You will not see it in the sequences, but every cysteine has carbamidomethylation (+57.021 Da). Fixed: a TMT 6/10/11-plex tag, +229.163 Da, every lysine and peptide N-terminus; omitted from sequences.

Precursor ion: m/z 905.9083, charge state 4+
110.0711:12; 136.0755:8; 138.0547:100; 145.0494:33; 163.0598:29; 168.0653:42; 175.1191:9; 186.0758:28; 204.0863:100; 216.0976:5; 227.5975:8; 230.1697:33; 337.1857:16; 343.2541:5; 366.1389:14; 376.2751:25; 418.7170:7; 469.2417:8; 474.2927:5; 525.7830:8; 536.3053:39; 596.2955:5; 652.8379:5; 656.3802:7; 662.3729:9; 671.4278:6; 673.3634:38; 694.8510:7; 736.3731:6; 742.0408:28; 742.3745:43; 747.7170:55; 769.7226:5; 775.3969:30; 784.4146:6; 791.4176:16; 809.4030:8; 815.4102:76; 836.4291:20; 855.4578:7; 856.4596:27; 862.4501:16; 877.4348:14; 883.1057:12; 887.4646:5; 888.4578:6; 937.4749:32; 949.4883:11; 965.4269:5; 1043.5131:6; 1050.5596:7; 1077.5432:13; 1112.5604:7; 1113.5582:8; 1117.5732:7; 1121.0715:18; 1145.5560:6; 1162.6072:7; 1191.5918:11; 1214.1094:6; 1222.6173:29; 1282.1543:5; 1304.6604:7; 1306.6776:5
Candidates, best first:
- LMSTEASQN(HexNAc2Hex6)ITYHCK isolated at M+1, 90%
Monoisotopic mass: 3618.6092 Da; Bonds covered: 13 of 14; Species: Mus musculus; Order not fixed by the main ion series: S3-T4
Assignments: 110.07 is immonium H | 136.08 is immonium Y | 138.05 is oxonium HexNAc fragment | 168.07 is oxonium HexNAc-2H2O | 186.08 is oxonium HexNAc-H2O | 204.09 is oxonium HexNAc | 216.10 is internal SQ | 230.17 is whole tag | 337.19 is y3++ | 343.25 is b1 | 366.14 is oxonium HexHexNAc | 376.28 is y1 | 418.72 is y4++ | 469.24 is y5++ | 474.29 is b2 | 525.78 is y6++ | 536.31 is y2 | 662.37 is b4 | 673.36 is y3 | 747.72 is Y0+++ | 791.42 is b5 | 815.41 is Y1+++ | 836.43 is y4 | 862.45 is b6 | 883.11 is Y2+++ | 937.47 is y5 | 949.49 is b7 | 1050.56 is y6 | 1077.54 is b8 | 1121.07 is Y0++ | 1191.59 is b9 | 1222.62 is Y1++ | 1304.66 is b10

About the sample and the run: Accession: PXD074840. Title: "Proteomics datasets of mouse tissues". Sample from Mus musculus. Tissue-resolved proteome and N-glycoproteome atlas of adult male and female C57BL/6N mice across many tissues. Each tissue was analysed as a TMT 11-plex set of five males and five females plus a pooled reference. Recorded for this sample: strain: C57BL/6N; sex: male and female mixed in TMT set. The peptides come from proteins digested with trypsin. The spectra come from Orbitrap Exploris 240, and fragmentation was by HCD.